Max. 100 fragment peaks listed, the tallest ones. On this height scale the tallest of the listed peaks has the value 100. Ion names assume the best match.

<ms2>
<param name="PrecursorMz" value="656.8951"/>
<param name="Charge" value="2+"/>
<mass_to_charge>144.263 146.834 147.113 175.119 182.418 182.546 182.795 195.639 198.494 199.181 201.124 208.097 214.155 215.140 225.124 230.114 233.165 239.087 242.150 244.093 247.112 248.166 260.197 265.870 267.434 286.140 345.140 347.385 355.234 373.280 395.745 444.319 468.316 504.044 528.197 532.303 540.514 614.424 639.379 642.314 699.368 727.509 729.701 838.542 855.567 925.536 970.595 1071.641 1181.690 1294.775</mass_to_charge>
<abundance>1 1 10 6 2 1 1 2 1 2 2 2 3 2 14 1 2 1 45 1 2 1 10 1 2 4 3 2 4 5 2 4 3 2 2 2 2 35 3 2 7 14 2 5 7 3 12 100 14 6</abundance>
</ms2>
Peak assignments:
147.113,y1
260.197,y2
373.280,y3
444.319,y4
614.424,y6
727.509,y7
855.567,y8
970.595,y9
1071.641,y10
242.150,b2
699.368,b6
838.542,y8-NH3
1181.690,y11-H2O
225.124,b2-NH3
214.155,a2
230.114,internal-QT
244.093,internal-DQ
345.140,internal-QTD
355.234,internal-IGLA
Possible sequences:
#1 IQTDQIGLALLK: near certain
PTMs: none; Chemical formula: C59H105N15O18; Theoretical neutral mass: 1311.7762 Da; Mass error: -0.4 ppm; Explained intensity: 81%; Backbone bonds with an ion: 9 of 11; Protein match: Pseudouridylate synthase PUS7L (Pus7l, Q8CE46); Location: 440-451; Protein's organism: Mus musculus; Residues whose order the peaks leave open: I1-Q2, G7-L8

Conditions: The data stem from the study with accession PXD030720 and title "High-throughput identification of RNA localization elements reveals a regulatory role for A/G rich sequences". Material from Mus musculus was analysed. The sample: material: RNA pull-down eluate from differentiated neuronal cell lysate; extract: desthiobiotinylated RNA affinity purification. Peptides were generated by digestion with trypsin. Tandem mass spectra were obtained on Q Exactive HF. Multiply charged fragments may be listed at their singly charged m/z, since the data were charge-deconvoluted.